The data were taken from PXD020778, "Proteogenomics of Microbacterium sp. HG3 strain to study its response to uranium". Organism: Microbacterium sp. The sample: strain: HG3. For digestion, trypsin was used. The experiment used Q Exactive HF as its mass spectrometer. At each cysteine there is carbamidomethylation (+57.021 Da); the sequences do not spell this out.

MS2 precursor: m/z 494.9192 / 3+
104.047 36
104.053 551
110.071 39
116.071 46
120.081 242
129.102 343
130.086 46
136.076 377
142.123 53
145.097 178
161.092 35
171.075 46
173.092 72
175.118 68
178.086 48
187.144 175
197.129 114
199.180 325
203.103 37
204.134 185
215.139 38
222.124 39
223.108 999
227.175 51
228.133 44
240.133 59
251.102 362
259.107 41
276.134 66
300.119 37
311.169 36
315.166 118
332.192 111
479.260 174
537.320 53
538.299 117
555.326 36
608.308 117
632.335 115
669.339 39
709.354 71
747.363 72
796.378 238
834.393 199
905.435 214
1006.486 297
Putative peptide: SYIITASDEEKAR
Estimated confidence: 98%
Mods: none
Molecular formula: C63H103N17O24
Matched intensity: 56%
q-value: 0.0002
Measured neutral mass: 1481.736 Da
Annotation: 136.076 immonium Y, 145.097 internal TA-CO, 173.092 internal TA, 175.118 y1, 187.144 internal IT-CO, 197.129 internal IT-H2O, 199.180 internal II-CO, 215.139 internal IT, 223.108 a2, 227.175 internal II, 251.102 b2, 608.308 y11-NH3++, 632.335 y5, 747.363 y6, 834.393 y7, 905.435 y8, 1006.486 y9
Likely interfering peptide: QKLNAMSTEFQGK, 3+, precursor 494.59. Ions: 204.134 y2, 332.192 y3, 479.260 y4, 555.326 b5, 709.354 y6, 796.378 y7